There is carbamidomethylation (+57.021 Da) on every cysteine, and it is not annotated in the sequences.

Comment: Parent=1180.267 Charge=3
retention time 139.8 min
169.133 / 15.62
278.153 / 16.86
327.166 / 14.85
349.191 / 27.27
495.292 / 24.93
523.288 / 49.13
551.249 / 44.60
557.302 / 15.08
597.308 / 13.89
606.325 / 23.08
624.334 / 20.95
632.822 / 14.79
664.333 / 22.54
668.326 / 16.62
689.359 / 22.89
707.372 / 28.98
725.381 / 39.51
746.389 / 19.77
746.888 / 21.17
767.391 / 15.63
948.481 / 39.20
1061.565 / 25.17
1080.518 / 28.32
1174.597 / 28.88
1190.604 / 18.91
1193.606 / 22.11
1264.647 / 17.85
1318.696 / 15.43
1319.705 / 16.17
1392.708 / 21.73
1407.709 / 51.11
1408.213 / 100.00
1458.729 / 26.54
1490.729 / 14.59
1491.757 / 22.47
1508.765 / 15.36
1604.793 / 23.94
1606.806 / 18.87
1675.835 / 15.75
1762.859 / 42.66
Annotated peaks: 1408.213 [y27^2 iso1] | 1407.709 [y27^2] | 523.288 [b5] | 551.249 [y5] | 1762.859 [y17] | 725.381 [b7] | 948.481 [y9] | 707.372 [b7-H2O] | 1174.597 [precursor-NH3^3] | 1080.518 [b10] | 349.191 [y3] | 1061.565 [y10] | 495.292 [a5] | 1604.793 [y15] | 606.325 [b6-H2O] | 664.333 [y6] | 1491.757 [b14] | 1193.606 [b11] | 1392.708 [b13] | 746.888 [b14^2 iso1] | 624.334 [b6] | 746.389 [b14^2] | 1190.604 [y11] | 1606.806 [y31^2] | 1264.647 [b12] | 278.153 [y2] | 668.326 [internal-PEEIAQ] | 1319.705 [y12 iso1] | 1675.835 [y16] | 1318.696 [y12] | 1508.765 [y29^2] | 327.166 [b3] | 632.822 [b12^2] | 597.308 [b11^2]
Rank 1: [Gln->pyro-Glu]-QSKPVTTPEEIAQVATISANGDKEIGNIISDAMK 99%
Mods: cyclisation to pyroglutamate on the N-terminus
Elemental formula: C151H252N40O55S
Monoisotopic mass: 3537.7872 Da
Share of listed intensity explained: 89%
Backbone bonds with an ion: 20 of 33
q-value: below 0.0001
Protein: 60 kDa heat shock protein, mitochondrial (HSPD1, P10809)
Location: 158-191
Taxon: Homo sapiens
Measured neutral mass: 3537.779 Da
Residues the ladder does not order: Q1-K3, P4-V5, P8-E10, A15-I17, N20-D22, G26-I28, S30-D31, M33-K34

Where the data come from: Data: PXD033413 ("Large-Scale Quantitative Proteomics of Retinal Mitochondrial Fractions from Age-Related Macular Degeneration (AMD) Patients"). The sample was taken from Homo sapiens. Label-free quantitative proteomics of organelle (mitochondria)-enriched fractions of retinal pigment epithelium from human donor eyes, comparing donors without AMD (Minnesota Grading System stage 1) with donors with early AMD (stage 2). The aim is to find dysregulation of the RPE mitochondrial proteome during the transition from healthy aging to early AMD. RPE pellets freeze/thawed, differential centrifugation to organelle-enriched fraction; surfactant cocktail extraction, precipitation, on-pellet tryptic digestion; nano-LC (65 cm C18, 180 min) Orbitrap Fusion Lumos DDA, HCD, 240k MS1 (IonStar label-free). Conditions of this sample: material: retinal pigment epithelium, organelle-enriched fraction; clinical group: no AMD (Minnesota Grading System stage 1). Peptides were generated by digestion with trypsin. Instrument | Orbitrap Fusion Lumos.